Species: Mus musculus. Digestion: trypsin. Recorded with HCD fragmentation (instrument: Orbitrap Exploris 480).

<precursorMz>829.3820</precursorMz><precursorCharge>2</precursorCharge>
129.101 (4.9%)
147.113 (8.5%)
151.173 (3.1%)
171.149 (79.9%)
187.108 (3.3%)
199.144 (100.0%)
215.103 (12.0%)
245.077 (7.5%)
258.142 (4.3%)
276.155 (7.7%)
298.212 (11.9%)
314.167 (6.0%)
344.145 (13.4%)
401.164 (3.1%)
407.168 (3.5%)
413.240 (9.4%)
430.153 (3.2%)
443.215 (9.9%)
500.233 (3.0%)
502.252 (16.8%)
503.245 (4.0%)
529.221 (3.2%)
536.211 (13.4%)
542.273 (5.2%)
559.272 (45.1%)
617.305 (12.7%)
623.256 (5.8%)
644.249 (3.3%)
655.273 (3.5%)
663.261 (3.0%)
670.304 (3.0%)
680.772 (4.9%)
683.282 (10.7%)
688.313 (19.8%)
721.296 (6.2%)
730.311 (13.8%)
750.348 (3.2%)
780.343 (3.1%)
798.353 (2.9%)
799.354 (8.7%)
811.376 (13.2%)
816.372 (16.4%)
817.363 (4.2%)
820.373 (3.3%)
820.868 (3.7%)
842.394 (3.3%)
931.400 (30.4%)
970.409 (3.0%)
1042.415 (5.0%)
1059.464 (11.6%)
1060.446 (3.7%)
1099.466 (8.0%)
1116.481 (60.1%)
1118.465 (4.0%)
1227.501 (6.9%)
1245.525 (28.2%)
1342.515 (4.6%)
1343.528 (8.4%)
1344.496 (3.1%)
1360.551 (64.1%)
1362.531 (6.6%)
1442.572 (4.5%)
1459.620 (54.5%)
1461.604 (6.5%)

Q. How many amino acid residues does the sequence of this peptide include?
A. 15 residues in total.

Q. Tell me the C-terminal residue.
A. That is lysine (K).

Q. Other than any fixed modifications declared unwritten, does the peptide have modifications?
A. None to report.

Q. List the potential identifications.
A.
1) VVVDEGQDQEGPEEK (confidence 99%)

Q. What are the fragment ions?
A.
  129.101 y1-18
  147.113 y1
  171.149 a2
  187.108 VD-28 internal
  199.144 b2
  215.103 VD internal
  245.077 DE internal
  258.142 y2-18
  276.155 y2
  298.212 b3
  344.145 VDE internal
  401.164 VDEG internal
  413.240 b4
  443.215 VVDE internal
  502.252 y4
  559.272 y5
  670.304 y6-18
  680.772 y12(2+)
  688.313 y6
  730.311 y13(2+)
  799.354 y7-17
  816.372 y7
  820.373 precursor-18(2+)
  820.868 precursor-17(2+)
  842.394 b8
  931.400 y8
  1059.464 y9
  1116.481 y10
  1227.501 y11-18
  1245.525 y11
  1343.528 y12-17
  1360.551 y12
  1459.620 y13

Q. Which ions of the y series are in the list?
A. y1, y2, y4, y5, y6, y7, y8, y9, y10, y11, y12 and y13.